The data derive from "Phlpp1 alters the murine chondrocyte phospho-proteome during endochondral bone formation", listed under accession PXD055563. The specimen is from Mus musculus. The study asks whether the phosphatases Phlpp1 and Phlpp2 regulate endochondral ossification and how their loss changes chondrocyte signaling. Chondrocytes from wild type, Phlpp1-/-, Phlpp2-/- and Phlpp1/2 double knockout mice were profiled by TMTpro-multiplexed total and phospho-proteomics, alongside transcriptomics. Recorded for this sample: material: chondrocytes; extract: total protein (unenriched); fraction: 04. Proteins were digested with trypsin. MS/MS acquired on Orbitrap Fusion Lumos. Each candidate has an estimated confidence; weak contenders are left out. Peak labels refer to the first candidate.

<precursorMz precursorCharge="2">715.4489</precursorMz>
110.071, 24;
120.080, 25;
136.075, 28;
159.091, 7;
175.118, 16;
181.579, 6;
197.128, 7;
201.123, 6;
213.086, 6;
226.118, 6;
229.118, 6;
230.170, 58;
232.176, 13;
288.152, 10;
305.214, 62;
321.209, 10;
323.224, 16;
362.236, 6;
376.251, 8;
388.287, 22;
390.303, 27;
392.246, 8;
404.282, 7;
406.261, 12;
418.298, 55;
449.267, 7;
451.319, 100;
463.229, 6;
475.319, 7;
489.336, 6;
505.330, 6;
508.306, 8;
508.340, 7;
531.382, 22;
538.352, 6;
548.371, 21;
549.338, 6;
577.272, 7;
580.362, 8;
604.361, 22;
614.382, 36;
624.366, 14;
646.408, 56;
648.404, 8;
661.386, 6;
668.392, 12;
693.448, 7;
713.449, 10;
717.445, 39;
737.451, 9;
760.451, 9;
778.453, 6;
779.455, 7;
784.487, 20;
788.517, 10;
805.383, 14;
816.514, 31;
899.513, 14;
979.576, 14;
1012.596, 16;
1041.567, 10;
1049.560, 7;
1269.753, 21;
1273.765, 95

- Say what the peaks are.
  Imm-Y (136.08); internal-LD-CO (201.12); internal-LD (229.12); tag ion (305.21); a1 (390.30); b1 (418.30); y1 (451.32); b2 (531.38); y2 (614.38); b3 (646.41); y3 (713.45); b4 (717.45); y4 (784.49); a5 (788.52); b5 (816.51); y5 (899.51); b6 (979.58); y6 (1012.60)

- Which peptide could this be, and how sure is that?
  1) [+304.2071]-LLDAVYK[+304.2071] (good)
2) [+304.2071]-ILDAVYK[+304.2071] (speculative)